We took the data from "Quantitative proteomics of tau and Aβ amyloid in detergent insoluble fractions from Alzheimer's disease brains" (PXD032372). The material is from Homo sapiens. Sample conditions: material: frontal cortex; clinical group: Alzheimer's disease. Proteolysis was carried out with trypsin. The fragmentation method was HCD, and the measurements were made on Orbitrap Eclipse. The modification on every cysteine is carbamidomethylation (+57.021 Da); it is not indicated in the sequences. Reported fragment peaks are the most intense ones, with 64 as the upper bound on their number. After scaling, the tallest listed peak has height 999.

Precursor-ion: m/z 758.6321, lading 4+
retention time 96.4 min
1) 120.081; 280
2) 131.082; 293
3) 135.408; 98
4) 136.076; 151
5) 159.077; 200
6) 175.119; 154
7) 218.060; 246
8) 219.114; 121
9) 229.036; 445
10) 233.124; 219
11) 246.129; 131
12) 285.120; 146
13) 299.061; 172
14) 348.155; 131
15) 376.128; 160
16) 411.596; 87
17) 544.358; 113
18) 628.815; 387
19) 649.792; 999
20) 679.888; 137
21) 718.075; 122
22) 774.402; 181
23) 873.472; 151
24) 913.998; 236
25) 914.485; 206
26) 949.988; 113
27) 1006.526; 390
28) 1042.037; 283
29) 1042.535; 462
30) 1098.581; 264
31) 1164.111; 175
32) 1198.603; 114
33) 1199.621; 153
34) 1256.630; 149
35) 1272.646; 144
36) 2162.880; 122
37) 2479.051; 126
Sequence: SAGCIFAELANAGRPLFPGNDVDDQLKR (prob. 90%)
PTMs: only the fixed ones | Formula: C131H207N39O42S | Monoisotopic mass: 3030.4982 Da | Error: +0.4 ppm | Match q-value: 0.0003 | Neutral mass: 3030.499 Da | Cleavage: one end was not made by the enzyme | Residues whose order the peaks leave open: S1-A2, G3-C4, I5-F6, A7-E8, N11-F17, P18-D21, Q25-K27
Marked peaks: 175.119: y1, 544.358: y4, 774.402: y6, 873.472: y7, 1256.630: y11, 628.815: y11++, 1006.526: y18++, 1042.037: y19++, 1098.581: y20++, 1198.603: y22++, 159.077: b2, 376.128: b4, 131.082: a2, 348.155: FAE internal, 120.081: immonium F, 1042.535: y19++ iso1